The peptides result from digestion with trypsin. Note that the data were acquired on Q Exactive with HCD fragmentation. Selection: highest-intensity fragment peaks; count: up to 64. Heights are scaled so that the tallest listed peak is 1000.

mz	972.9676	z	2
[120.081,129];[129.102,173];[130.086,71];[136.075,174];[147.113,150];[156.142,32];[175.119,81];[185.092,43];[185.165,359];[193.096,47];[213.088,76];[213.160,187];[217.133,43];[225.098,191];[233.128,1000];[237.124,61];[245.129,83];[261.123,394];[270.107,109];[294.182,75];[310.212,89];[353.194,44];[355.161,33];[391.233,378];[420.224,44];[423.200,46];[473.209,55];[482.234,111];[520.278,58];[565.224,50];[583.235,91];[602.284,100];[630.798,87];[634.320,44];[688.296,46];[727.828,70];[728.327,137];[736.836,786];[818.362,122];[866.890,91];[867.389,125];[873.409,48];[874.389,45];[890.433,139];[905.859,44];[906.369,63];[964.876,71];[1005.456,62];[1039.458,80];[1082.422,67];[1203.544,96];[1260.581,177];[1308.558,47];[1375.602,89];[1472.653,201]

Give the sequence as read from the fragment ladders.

A precursor at m/z 972.9676 with charge 2+ means a neutral mass of 1943.921 Da.

The y ladder begins at 19.018 (water plus a proton) and is read from the C-terminus:
y1 147.113: +128.095 = K
y2 294.182: +147.069 = F
y3 391.233: +97.051 = P
y4 520.278: +129.045 = E
y5 634.320: +114.042 = N
y7 890.433: +256.113 = a mass that would fit Q + Q
y8 1005.456: +115.023 = D
y10 1203.544: +198.088 = maybe P + T; order not shown
y11 1260.581: +57.037 = G
y12 1375.602: +115.021 = D
y13 1472.653: +97.051 = P
Whole peptide (MH+) minus the last y ion: 472.27 = a gap, left open

b ions: N-terminus first, starting mass one proton (1.007):
b2 213.160: +212.153 = maybe L/I + V; order not shown
b3 310.212: +97.052 = P

Across the two ladders, b 310.212 to the complement of y 1472.653: 163.07 = Y

Result: (212.153 Da)PYPDG(198.088 Da)D(256.113 Da)NEPFK, incomplete where a mass is shown.

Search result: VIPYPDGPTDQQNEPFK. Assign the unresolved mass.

212.153: VI, 212.152 by calculation
198.088: PT, 198.100 by calculation
256.113: QQ, 256.117 by calculation
Total: 1943.927 Da calculated, 1943.921 Da from the precursor.

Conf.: 0.99
Ion assignments:
m/z 233.128: internal-PY-CO
m/z 736.836: y13++
m/z 261.123: internal-PY
m/z 391.233: y3
m/z 185.165: a2
m/z 1472.653: y13
m/z 213.160: b2
m/z 1260.581: y11
m/z 136.075: imm Y
m/z 129.102: y1-H2O
m/z 147.113: y1
m/z 890.433: y7
m/z 728.327: y13-NH3++
m/z 120.081: imm F
m/z 867.389: y15++ 13C
m/z 818.362: y14++
m/z 270.107: internal-PDG
m/z 602.284: y10++
m/z 1203.544: y10
m/z 583.235: internal-PDGPTD
m/z 866.890: y15++
m/z 1375.602: y12
m/z 310.212: b3
m/z 630.798: y11++
m/z 245.129: internal-PF
m/z 213.088: internal-PD
m/z 294.182: y2
m/z 130.086: y1-NH3
m/z 727.828: y13-H2O++
m/z 1005.456: y8
m/z 520.278: y4
m/z 873.409: y7-NH3
m/z 634.320: y5
m/z 217.133: internal-PF-CO
m/z 185.092: internal-PD-CO